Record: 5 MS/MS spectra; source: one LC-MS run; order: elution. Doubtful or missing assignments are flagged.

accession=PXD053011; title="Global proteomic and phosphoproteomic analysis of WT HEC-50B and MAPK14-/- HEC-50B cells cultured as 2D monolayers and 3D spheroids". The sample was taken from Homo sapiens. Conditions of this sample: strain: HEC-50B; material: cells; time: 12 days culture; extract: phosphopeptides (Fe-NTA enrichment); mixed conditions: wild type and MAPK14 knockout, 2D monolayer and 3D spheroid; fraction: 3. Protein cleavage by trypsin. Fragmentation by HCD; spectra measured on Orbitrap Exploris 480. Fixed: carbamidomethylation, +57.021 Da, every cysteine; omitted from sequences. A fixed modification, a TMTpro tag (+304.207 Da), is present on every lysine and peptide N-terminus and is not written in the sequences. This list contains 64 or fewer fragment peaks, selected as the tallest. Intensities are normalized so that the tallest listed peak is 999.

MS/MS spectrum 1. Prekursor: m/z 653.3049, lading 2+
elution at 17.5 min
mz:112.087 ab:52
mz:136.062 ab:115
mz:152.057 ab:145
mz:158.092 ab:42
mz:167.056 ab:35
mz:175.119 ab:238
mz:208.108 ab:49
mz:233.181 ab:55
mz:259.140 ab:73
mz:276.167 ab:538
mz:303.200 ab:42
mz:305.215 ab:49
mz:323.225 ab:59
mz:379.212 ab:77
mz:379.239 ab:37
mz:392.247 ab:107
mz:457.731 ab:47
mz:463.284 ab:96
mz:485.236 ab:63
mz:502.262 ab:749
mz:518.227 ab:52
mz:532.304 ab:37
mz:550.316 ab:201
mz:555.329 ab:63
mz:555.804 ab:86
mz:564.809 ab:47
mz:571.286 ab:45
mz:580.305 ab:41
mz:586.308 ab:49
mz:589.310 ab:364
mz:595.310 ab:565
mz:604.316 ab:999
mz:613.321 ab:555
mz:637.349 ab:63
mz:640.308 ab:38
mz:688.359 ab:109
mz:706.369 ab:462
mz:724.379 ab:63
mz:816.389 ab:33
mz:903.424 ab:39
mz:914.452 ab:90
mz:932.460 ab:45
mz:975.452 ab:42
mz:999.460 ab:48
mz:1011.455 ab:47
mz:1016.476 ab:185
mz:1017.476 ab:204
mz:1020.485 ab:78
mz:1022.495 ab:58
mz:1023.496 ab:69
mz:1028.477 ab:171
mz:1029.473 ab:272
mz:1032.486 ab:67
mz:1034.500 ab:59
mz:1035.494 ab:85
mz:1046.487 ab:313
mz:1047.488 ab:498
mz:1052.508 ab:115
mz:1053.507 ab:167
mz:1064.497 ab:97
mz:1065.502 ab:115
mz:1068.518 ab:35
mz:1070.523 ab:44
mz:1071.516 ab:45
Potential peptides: {"SASSS(ph)PETR": "99%"}
Modifications: phosphorylation on S5
Identified fragments:
mz:112.087 ab:52 R-NH3 immonium
mz:136.062 ab:115 ?
mz:152.057 ab:145 ?
mz:158.092 ab:42 y1-NH3
mz:167.056 ab:35 ?
mz:175.119 ab:238 y1
mz:208.108 ab:49 ?
mz:233.181 ab:55 ?
mz:259.140 ab:73 y2-NH3
mz:276.167 ab:538 y2
mz:303.200 ab:42 ?
mz:305.215 ab:49 tag ion
mz:323.225 ab:59 ?
mz:379.212 ab:77 ?
mz:379.239 ab:37 ?
mz:392.247 ab:107 b1
mz:457.731 ab:47 ?
mz:463.284 ab:96 b2
mz:485.236 ab:63 y4-NH3
mz:502.262 ab:749 y4
mz:518.227 ab:52 ?
mz:532.304 ab:37 b3-H2O
mz:550.316 ab:201 b3
mz:555.329 ab:63 ?
mz:555.804 ab:86 ?
mz:564.809 ab:47 ?
mz:571.286 ab:45 y5-H3PO4
mz:580.305 ab:41 ?
mz:586.308 ab:49 ?
mz:589.310 ab:364 ?
mz:595.310 ab:565 ?
mz:604.316 ab:999 prec-H3PO4^2
mz:613.321 ab:555 ?
mz:637.349 ab:63 b4
mz:640.308 ab:38 ?
mz:688.359 ab:109 ?
mz:706.369 ab:462 b5-H3PO4
mz:724.379 ab:63 ?
mz:816.389 ab:33 y8-H3PO4
mz:903.424 ab:39 ?
mz:914.452 ab:90 ?
mz:932.460 ab:45 b7-H3PO4
mz:975.452 ab:42 ?
mz:999.460 ab:48 ?
mz:1011.455 ab:47 ?
mz:1016.476 ab:185 ?
mz:1017.476 ab:204 ?
mz:1020.485 ab:78 ?
mz:1022.495 ab:58 ?
mz:1023.496 ab:69 ?
mz:1028.477 ab:171 ?
mz:1029.473 ab:272 ?
mz:1032.486 ab:67 ?
mz:1034.500 ab:59 ?
mz:1035.494 ab:85 ?
mz:1046.487 ab:313 ?
mz:1047.488 ab:498 ?
mz:1052.508 ab:115 ?
mz:1053.507 ab:167 ?
mz:1064.497 ab:97 ?
mz:1065.502 ab:115 ?
mz:1068.518 ab:35 ?
mz:1070.523 ab:44 ?
mz:1071.516 ab:45 ?

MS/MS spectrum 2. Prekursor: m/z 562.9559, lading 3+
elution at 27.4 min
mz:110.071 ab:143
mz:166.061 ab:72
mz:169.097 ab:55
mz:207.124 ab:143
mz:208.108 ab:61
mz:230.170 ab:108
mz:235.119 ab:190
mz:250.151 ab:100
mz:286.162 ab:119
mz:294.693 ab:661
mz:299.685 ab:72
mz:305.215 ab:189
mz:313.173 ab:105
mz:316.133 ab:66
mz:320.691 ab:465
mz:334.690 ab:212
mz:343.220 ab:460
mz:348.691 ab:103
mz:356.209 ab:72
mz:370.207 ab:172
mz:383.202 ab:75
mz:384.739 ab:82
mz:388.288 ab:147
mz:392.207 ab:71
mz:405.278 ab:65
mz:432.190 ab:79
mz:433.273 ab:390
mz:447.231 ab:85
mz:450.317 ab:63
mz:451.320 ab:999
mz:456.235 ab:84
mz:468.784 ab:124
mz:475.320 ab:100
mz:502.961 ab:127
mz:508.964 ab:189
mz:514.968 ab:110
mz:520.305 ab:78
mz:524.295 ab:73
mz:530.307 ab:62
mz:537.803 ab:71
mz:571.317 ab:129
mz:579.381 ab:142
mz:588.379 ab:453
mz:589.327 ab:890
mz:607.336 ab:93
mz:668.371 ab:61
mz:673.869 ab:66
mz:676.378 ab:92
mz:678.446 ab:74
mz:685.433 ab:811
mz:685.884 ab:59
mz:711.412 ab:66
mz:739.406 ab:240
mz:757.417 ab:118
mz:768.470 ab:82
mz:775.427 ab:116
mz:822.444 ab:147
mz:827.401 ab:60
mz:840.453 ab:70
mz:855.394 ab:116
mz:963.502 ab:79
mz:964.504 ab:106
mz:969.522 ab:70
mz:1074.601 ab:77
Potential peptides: {"QSS(ph)PAM(ox)PHK": "98%"}
Modifications: phosphorylation on S3 and oxidation on M6
Identified fragments:
mz:110.071 ab:143 H immonium
mz:166.061 ab:72 ?
mz:169.097 ab:55 internal-PA
mz:207.124 ab:143 internal-PH-CO
mz:208.108 ab:61 ?
mz:230.170 ab:108 ?
mz:235.119 ab:190 internal-PH
mz:250.151 ab:100 ?
mz:286.162 ab:119 ?
mz:294.693 ab:661 y2^2
mz:299.685 ab:72 ?
mz:305.215 ab:189 tag ion
mz:313.173 ab:105 ?
mz:316.133 ab:66 internal-PAM(ox)
mz:320.691 ab:465 ?
mz:334.690 ab:212 ?
mz:343.220 ab:460 y3^2
mz:348.691 ab:103 ?
mz:356.209 ab:72 ?
mz:370.207 ab:172 ?
mz:383.202 ab:75 ?
mz:384.739 ab:82 ?
mz:388.288 ab:147 ?
mz:392.207 ab:71 ?
mz:405.278 ab:65 a1
mz:432.190 ab:79 ?
mz:433.273 ab:390 b1
mz:447.231 ab:85 ?
mz:450.317 ab:63 ?
mz:451.320 ab:999 y1
mz:456.235 ab:84 ?
mz:468.784 ab:124 ?
mz:475.320 ab:100 ?
mz:502.961 ab:127 ?
mz:508.964 ab:189 ?
mz:514.968 ab:110 ?
mz:520.305 ab:78 b2
mz:524.295 ab:73 ?
mz:530.307 ab:62 ?
mz:537.803 ab:71 ?
mz:571.317 ab:129 ?
mz:579.381 ab:142 ?
mz:588.379 ab:453 y2
mz:589.327 ab:890 b3-H3PO4
mz:607.336 ab:93 ?
mz:668.371 ab:61 ?
mz:673.869 ab:66 ?
mz:676.378 ab:92 ?
mz:678.446 ab:74 ?
mz:685.433 ab:811 y3
mz:685.884 ab:59 ?
mz:711.412 ab:66 ?
mz:739.406 ab:240 ?
mz:757.417 ab:118 b5-H3PO4
mz:768.470 ab:82 y4-CH4SO
mz:775.427 ab:116 ?
mz:822.444 ab:147 ?
mz:827.401 ab:60 a5
mz:840.453 ab:70 ?
mz:855.394 ab:116 b5
mz:963.502 ab:79 ?
mz:964.504 ab:106 ?
mz:969.522 ab:70 ?
mz:1074.601 ab:77 ?

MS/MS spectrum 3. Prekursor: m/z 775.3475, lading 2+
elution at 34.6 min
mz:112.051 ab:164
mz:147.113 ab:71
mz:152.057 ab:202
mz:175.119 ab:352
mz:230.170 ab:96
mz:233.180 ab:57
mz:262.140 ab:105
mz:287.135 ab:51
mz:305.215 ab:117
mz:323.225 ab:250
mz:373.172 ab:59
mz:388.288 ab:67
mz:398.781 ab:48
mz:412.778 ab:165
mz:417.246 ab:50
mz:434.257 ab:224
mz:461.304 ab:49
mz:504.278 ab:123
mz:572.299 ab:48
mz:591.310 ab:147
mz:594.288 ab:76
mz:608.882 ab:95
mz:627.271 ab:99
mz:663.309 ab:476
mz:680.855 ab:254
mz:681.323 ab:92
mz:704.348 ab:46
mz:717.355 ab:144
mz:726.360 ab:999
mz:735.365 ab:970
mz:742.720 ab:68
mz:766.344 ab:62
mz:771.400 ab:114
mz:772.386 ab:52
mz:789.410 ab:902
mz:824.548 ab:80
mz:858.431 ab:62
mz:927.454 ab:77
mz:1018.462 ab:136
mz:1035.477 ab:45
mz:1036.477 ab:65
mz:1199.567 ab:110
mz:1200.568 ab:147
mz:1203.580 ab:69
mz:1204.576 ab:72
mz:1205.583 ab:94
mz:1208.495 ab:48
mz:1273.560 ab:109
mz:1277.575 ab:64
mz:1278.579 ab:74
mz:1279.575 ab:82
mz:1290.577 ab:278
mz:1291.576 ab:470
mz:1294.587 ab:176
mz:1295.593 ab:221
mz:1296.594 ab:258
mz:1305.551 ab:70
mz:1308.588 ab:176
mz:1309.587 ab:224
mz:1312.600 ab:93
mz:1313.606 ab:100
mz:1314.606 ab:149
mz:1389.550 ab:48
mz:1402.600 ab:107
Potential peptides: {"ECS(ph)PTSSLER": "99%"}
Modifications: phosphorylation on S3
Identified fragments:
mz:112.051 ab:164 ?
mz:147.113 ab:71 ?
mz:152.057 ab:202 ?
mz:175.119 ab:352 y1
mz:230.170 ab:96 ?
mz:233.180 ab:57 ?
mz:262.140 ab:105 ?
mz:287.135 ab:51 y2-NH3
mz:305.215 ab:117 tag ion
mz:323.225 ab:250 ?
mz:373.172 ab:59 internal-PTSS
mz:388.288 ab:67 ?
mz:398.781 ab:48 ?
mz:412.778 ab:165 ?
mz:417.246 ab:50 y3
mz:434.257 ab:224 b1
mz:461.304 ab:49 ?
mz:504.278 ab:123 y4
mz:572.299 ab:48 ?
mz:591.310 ab:147 y5
mz:594.288 ab:76 b2
mz:608.882 ab:95 ?
mz:627.271 ab:99 ?
mz:663.309 ab:476 b3-H3PO4
mz:680.855 ab:254 ?
mz:681.323 ab:92 ?
mz:704.348 ab:46 ?
mz:717.355 ab:144 ?
mz:726.360 ab:999 prec-H3PO4^2
mz:735.365 ab:970 ?
mz:742.720 ab:68 ?
mz:766.344 ab:62 prec-H2O^2
mz:771.400 ab:114 y7-H2O
mz:772.386 ab:52 y7-NH3
mz:789.410 ab:902 y7
mz:824.548 ab:80 ?
mz:858.431 ab:62 y8-H3PO4
mz:927.454 ab:77 ?
mz:1018.462 ab:136 y9-H3PO4
mz:1035.477 ab:45 b7-H3PO4
mz:1036.477 ab:65 ?
mz:1199.567 ab:110 ?
mz:1200.568 ab:147 ?
mz:1203.580 ab:69 ?
mz:1204.576 ab:72 ?
mz:1205.583 ab:94 ?
mz:1208.495 ab:48 ?
mz:1273.560 ab:109 ?
mz:1277.575 ab:64 ?
mz:1278.579 ab:74 ?
mz:1279.575 ab:82 ?
mz:1290.577 ab:278 ?
mz:1291.576 ab:470 ?
mz:1294.587 ab:176 ?
mz:1295.593 ab:221 ?
mz:1296.594 ab:258 ?
mz:1305.551 ab:70 ?
mz:1308.588 ab:176 ?
mz:1309.587 ab:224 ?
mz:1312.600 ab:93 ?
mz:1313.606 ab:100 ?
mz:1314.606 ab:149 ?
mz:1389.550 ab:48 ?
mz:1402.600 ab:107 ?

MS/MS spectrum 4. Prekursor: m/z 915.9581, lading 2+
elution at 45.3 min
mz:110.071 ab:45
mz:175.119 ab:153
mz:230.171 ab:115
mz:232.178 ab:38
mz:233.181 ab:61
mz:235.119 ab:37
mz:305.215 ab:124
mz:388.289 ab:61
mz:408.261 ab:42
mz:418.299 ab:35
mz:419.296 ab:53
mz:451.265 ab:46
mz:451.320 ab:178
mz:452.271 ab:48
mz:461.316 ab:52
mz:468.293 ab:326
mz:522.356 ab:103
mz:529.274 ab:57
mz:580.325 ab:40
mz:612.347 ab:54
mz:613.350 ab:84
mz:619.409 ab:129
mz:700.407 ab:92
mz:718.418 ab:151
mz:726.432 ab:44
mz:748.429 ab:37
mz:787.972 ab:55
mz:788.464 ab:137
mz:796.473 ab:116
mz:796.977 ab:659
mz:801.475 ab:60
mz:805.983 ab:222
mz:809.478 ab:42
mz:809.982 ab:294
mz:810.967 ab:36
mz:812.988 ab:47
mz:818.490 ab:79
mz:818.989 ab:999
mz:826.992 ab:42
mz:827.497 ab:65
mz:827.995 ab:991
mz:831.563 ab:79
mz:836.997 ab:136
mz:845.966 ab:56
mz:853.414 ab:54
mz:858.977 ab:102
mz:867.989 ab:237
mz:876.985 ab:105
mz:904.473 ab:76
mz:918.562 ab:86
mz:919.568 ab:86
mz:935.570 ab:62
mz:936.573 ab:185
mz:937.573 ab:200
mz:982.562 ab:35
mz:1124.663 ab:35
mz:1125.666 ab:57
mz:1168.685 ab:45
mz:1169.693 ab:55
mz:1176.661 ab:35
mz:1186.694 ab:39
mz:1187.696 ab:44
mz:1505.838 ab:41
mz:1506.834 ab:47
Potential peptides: {"RSTS(ph)PIIGS(ph)PPVR": "25%", "RS(ph)TS(ph)PIIGSPPVR": "25%", "RST(ph)S(ph)PIIGSPPVR": "20%", "RS(ph)TSPIIGS(ph)PPVR": "10%"}
Positional isomers that this scan does not fully resolve.
Identified fragments, assuming the first:
mz:110.071 ab:45 ?
mz:175.119 ab:153 y1
mz:230.171 ab:115 ?
mz:232.178 ab:38 ?
mz:233.181 ab:61 ?
mz:235.119 ab:37 ?
mz:305.215 ab:124 tag ion
mz:388.289 ab:61 ?
mz:408.261 ab:42 ?
mz:418.299 ab:35 ?
mz:419.296 ab:53 ?
mz:451.265 ab:46 y4-NH3
mz:451.320 ab:178 ?
mz:452.271 ab:48 ?
mz:461.316 ab:52 b1
mz:468.293 ab:326 y4
mz:522.356 ab:103 ?
mz:529.274 ab:57 ?
mz:580.325 ab:40 ?
mz:612.347 ab:54 ?
mz:613.350 ab:84 ?
mz:619.409 ab:129 ?
mz:700.407 ab:92 ?
mz:718.418 ab:151 b4-H3PO4
mz:726.432 ab:44 ?
mz:748.429 ab:37 ?
mz:787.972 ab:55 ?
mz:788.464 ab:137 ?
mz:796.473 ab:116 ?
mz:796.977 ab:659 ?
mz:801.475 ab:60 ?
mz:805.983 ab:222 ?
mz:809.478 ab:42 ?
mz:809.982 ab:294 ?
mz:810.967 ab:36 ?
mz:812.988 ab:47 ?
mz:818.490 ab:79 ?
mz:818.989 ab:999 ?
mz:826.992 ab:42 ?
mz:827.497 ab:65 ?
mz:827.995 ab:991 ?
mz:831.563 ab:79 ?
mz:836.997 ab:136 ?
mz:845.966 ab:56 ?
mz:853.414 ab:54 ?
mz:858.977 ab:102 ?
mz:867.989 ab:237 ?
mz:876.985 ab:105 ?
mz:904.473 ab:76 ?
mz:918.562 ab:86 ?
mz:919.568 ab:86 ?
mz:935.570 ab:62 ?
mz:936.573 ab:185 ?
mz:937.573 ab:200 ?
mz:982.562 ab:35 ?
mz:1124.663 ab:35 ?
mz:1125.666 ab:57 ?
mz:1168.685 ab:45 ?
mz:1169.693 ab:55 ?
mz:1176.661 ab:35 ?
mz:1186.694 ab:39 ?
mz:1187.696 ab:44 ?
mz:1505.838 ab:41 ?
mz:1506.834 ab:47 ?

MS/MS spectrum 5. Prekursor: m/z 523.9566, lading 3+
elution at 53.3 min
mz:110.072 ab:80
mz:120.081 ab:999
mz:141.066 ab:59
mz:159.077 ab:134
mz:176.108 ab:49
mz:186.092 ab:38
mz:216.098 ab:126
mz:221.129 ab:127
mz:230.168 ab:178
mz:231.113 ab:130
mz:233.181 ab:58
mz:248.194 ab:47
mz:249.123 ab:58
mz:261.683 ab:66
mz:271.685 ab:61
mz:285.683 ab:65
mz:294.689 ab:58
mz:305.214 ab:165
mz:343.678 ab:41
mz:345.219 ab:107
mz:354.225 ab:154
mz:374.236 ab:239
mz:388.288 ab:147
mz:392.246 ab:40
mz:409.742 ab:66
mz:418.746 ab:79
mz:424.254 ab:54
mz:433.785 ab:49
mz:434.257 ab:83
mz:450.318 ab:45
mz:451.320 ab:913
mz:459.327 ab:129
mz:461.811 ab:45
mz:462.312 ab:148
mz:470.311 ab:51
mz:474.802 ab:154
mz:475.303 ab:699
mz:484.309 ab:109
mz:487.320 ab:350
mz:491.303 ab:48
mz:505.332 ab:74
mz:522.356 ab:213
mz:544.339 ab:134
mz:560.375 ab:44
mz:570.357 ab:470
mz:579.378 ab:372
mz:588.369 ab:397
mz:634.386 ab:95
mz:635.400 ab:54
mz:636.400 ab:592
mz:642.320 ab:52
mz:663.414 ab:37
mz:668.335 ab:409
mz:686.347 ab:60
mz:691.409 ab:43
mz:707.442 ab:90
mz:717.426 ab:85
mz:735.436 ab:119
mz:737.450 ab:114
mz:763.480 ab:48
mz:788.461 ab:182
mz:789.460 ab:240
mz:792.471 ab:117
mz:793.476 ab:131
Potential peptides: {"S(ph)LTFTGGAK": "80%", "SLT(ph)FTGGAK": "20%"}
Positional isomers that this scan does not fully resolve.
Identified fragments, assuming the first:
mz:110.072 ab:80 ?
mz:120.081 ab:999 F immonium
mz:141.066 ab:59 internal-TG-H2O
mz:159.077 ab:134 internal-TG
mz:176.108 ab:49 ?
mz:186.092 ab:38 ?
mz:216.098 ab:126 internal-TGG
mz:221.129 ab:127 internal-TF-CO
mz:230.168 ab:178 ?
mz:231.113 ab:130 internal-TF-H2O
mz:233.181 ab:58 ?
mz:248.194 ab:47 ?
mz:249.123 ab:58 internal-TF
mz:261.683 ab:66 y2^2
mz:271.685 ab:61 ?
mz:285.683 ab:65 ?
mz:294.689 ab:58 ?
mz:305.214 ab:165 tag ion
mz:343.678 ab:41 ?
mz:345.219 ab:107 ?
mz:354.225 ab:154 ?
mz:374.236 ab:239 ?
mz:388.288 ab:147 ?
mz:392.246 ab:40 ?
mz:409.742 ab:66 ?
mz:418.746 ab:79 ?
mz:424.254 ab:54 ?
mz:433.785 ab:49 ?
mz:434.257 ab:83 ?
mz:450.318 ab:45 ?
mz:451.320 ab:913 y1
mz:459.327 ab:129 ?
mz:461.811 ab:45 ?
mz:462.312 ab:148 ?
mz:470.311 ab:51 ?
mz:474.802 ab:154 ?
mz:475.303 ab:699 ?
mz:484.309 ab:109 ?
mz:487.320 ab:350 b2-H3PO4
mz:491.303 ab:48 prec-H3PO4^3
mz:505.332 ab:74 y2-NH3
mz:522.356 ab:213 y2
mz:544.339 ab:134 ?
mz:560.375 ab:44 ?
mz:570.357 ab:470 ?
mz:579.378 ab:372 y3
mz:588.369 ab:397 b3-H3PO4
mz:634.386 ab:95 ?
mz:635.400 ab:54 ?
mz:636.400 ab:592 y4
mz:642.320 ab:52 ?
mz:663.414 ab:37 ?
mz:668.335 ab:409 b3-H2O
mz:686.347 ab:60 b3
mz:691.409 ab:43 ?
mz:707.442 ab:90 ?
mz:717.426 ab:85 ?
mz:735.436 ab:119 b4-H3PO4
mz:737.450 ab:114 y5
mz:763.480 ab:48 ?
mz:788.461 ab:182 ?
mz:789.460 ab:240 ?
mz:792.471 ab:117 ?
mz:793.476 ab:131 ?